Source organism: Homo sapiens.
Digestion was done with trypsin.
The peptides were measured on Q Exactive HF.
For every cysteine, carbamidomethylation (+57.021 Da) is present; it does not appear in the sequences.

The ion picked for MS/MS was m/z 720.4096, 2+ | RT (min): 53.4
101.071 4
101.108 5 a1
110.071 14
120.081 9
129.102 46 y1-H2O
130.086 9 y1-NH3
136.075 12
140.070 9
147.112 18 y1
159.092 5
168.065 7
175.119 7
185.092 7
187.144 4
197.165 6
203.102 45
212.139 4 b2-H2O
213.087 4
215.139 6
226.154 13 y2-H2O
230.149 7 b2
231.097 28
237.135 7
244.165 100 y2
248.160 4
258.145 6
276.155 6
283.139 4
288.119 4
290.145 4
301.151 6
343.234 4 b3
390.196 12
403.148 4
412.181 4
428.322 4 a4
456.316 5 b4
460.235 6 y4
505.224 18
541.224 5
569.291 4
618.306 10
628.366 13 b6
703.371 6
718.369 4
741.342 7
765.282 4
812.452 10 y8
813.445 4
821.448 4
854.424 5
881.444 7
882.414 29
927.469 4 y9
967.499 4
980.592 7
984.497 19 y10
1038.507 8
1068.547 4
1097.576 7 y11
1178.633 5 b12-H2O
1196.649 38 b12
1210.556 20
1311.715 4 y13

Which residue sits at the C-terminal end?
K (lysine).

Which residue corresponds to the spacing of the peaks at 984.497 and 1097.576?
Spacing 113.079 -> leucine or isoleucine (L/I), residue mass 113.084.

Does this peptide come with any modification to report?
Nope.

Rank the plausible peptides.
KTLLGDGPVVTDPK
Posterior probability: 99%
Also possible: none

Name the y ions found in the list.
y1, y2, y4, y8, y9, y10, y11 and y13.

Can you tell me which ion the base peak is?
Assignment for m/z 244.165: y2, i.e. the last 2 residues (PK), charge 1+.

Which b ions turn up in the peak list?
b2, b3, b4, b6 and b12.

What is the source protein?
Rho GDP-dissociation inhibitor 2 (ARHGDIB, P52566), residues 50 to 63.